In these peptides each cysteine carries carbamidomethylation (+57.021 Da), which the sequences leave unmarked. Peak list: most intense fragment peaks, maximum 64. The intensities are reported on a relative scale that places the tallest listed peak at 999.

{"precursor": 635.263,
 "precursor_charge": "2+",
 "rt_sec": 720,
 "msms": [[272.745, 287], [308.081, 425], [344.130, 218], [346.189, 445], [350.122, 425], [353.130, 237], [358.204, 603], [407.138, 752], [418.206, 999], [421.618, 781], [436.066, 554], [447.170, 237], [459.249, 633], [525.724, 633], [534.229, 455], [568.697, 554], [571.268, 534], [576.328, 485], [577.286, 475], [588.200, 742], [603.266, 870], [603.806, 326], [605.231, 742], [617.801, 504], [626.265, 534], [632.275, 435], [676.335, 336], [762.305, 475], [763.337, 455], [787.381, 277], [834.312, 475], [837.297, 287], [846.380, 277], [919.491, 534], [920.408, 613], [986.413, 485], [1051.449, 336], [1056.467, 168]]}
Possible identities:
1. AMM[Oxidation]GTGEASGEGR (prob. 50%)
2. AM[Oxidation]MGTGEASGEGR (prob. 40%)
The doubt is over which residue is modified.
Protein: Cell division protein FtsZ (ftsZ, Q57C84)
Location: 227-239
Species: Brucella abortus
Peak labels (best match):
350.122,b3
407.138,b4
418.206,y4
534.229,y11^2
603.266,p-64^2
626.265,p-18^2
834.312,b9-18
920.408,y10

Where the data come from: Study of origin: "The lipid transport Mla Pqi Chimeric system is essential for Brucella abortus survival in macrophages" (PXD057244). Biological source: Brucella abortus. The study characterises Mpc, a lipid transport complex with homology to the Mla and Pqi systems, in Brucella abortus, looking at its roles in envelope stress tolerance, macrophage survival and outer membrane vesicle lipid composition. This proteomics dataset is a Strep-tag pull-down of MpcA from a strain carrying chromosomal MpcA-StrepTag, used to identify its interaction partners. The sample: material: cell lysate; extract: Strep-tag affinity pull-down of MpcA (MagStrep XT beads). The digest was prepared with trypsin. The instrument in this experiment was timsTOF Pro.